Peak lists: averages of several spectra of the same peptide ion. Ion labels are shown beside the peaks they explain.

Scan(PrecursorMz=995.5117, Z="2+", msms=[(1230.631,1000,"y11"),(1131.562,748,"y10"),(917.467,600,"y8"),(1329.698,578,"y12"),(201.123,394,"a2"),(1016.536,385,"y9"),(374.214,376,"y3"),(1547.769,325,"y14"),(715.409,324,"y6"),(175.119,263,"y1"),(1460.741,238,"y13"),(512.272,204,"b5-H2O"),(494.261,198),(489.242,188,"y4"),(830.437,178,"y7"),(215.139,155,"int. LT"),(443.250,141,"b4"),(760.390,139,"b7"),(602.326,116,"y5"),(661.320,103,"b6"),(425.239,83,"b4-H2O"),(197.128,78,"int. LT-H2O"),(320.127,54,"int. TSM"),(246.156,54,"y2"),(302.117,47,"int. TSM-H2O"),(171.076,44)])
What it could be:
* DILTSMVVDVSDLLDQAR | 99%
Modifications: none
Formula: C84H144N22O31S
Bond coverage: 14 of 17
Protein's organism: Escherichia coli

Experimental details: The biological source of the sample is Escherichia coli. Fragmented using HCD.